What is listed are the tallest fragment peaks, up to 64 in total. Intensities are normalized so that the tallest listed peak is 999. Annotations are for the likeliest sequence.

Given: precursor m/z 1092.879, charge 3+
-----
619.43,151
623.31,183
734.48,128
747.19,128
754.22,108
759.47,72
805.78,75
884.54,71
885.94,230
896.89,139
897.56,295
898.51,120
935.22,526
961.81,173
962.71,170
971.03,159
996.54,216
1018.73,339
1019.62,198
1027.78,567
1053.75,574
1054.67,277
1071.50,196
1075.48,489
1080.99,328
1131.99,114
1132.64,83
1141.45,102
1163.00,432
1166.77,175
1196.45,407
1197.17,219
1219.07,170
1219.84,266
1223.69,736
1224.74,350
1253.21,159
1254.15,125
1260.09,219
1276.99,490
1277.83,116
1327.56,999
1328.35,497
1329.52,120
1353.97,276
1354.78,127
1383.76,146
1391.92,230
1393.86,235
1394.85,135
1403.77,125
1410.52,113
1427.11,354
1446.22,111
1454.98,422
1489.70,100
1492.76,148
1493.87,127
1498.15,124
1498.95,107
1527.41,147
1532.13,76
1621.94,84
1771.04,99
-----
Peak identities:
ion	m/z
y(5)	619.43
y(6)	734.48
y(7)	897.56
y(8)	996.54
y(9)	1053.75
y(10)	1166.77
y(11)	1223.69
y(13)	1393.86
y(14)^2	754.22
y(15)	1621.94
y(22)^2	1260.09
y(23)^2	1327.56
b(7)	759.47
b(13)	1492.76
b(15)	1771.04
b(17)^2	971.03
b(18)^2	1027.78
b(21)^2	1141.45
b(26)^2	1454.98
b(15)^2 or y(23)^3	885.94
b(27)^2 or y(26)^2	1498.15
y(7) isotope	898.51
y(9) isotope	1054.67
y(11) isotope	1224.74
y(13) isotope	1394.85
b(13) isotope	1493.87
Peptide: SHGDLIK(+8.01)DFEDINYDLGIGLGVYDIHSPR(+10.01) - 99%
Elemental formula: C134[13C]12H220N32[15N]6O47
Calculated mass: 3275.6218 Da
Backbone bonds with an ion: 15 of 28
Source protein: 5-methyltetrahydropteroyltriglutamate--homocysteine methyltransferase (metE, A6QE38)
Precursor neutral mass: 3275.615 Da

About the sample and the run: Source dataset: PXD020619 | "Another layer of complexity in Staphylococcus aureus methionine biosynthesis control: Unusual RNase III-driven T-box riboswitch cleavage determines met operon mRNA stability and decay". The sample comes from Staphylococcus aureus subsp. aureus str. Newman. Peptides were generated by digestion with trypsin. Fragment masses are of low resolution, good to about 0.5 m/z.